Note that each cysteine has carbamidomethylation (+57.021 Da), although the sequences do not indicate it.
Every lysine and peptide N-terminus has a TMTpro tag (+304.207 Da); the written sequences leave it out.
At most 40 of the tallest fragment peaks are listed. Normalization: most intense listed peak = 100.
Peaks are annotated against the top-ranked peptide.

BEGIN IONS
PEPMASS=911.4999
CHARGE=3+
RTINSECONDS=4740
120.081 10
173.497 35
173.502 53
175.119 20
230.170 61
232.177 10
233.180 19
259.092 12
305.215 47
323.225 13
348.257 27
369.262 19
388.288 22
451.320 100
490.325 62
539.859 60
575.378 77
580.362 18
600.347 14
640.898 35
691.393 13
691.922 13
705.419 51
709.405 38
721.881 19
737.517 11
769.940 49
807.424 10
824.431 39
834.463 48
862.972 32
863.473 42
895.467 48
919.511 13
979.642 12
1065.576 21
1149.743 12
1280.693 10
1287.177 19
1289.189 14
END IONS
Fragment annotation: 451.320 (y1 +K) | 580.362 (y2 +E) | 709.405 (y3 +E) | 824.431 (y4 +D) | 895.467 (y5 +A) | 1065.576 (y7 +GL) | 737.517 (b1 +K) | 369.262 (b1^2) | 979.642 (b3 +LE) | 490.325 (b3^2) | 539.859 (b4^2 +V) | 1149.743 (b5 +A) | 575.378 (b5^2) | 640.898 (b6^2 +M) | 705.419 (b7^2 +E) | 769.940 (b8^2 +E) | 834.463 (b9^2 +E) | 862.972 (b10^2 +G) | 919.511 (b11^2 +L) | 691.393 (y3-H2O) | 259.092 (internal EE) | 305.215 (tag ion) | 863.473 (b10^2+i)
Candidate sequences:
1. KLEVAMEEEGLADEEK - 0.99
Mods: only the fixed ones; Elemental formula: C100[13C]21H201N21[15N]6O40S; Theoretical neutral mass: 2731.4771 Da; Bonds covered: 14 of 15; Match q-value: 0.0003; Precursor neutral mass: 2731.478 Da

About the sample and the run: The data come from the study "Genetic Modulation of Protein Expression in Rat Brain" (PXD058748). The sample is from Rattus norvegicus. Conditions of this sample: material: whole brain. The enzyme used for digestion was trypsin. Peptides were fragmented with HCD and the spectra were recorded on Orbitrap Fusion.